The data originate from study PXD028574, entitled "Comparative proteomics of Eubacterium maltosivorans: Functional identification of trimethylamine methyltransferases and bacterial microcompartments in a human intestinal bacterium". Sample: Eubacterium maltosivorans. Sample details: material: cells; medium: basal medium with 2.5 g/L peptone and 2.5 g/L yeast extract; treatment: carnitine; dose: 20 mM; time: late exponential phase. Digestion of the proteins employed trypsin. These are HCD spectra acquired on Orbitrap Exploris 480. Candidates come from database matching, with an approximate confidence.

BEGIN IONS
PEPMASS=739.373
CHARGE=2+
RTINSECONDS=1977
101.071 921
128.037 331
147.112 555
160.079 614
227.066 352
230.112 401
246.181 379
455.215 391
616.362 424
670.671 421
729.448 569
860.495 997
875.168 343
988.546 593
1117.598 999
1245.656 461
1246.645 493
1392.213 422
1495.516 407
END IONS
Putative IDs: {"MTQEQMLEQIVK": 0.99}
Mods: none
Molecular formula: C62H108N16O21S2
Calculated monoisotopic mass: 1476.7316 Da
Intensity explained: 63%
Bond coverage: 8 of 11
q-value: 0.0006
Species: Eubacterium maltosivorans
Measured neutral mass: 1476.731 Da
Peaks accounted for:
| m/z | ion |
|---|---|
| 101.071 | immonium Q |
| 147.112 | y1 |
| 230.112 | int. TQ |
| 246.181 | y2 |
| 616.362 | y5 |
| 729.448 | y6 |
| 860.495 | y7 |
| 988.546 | y8 |
| 1117.598 | y9 |
| 1245.656 | y10 |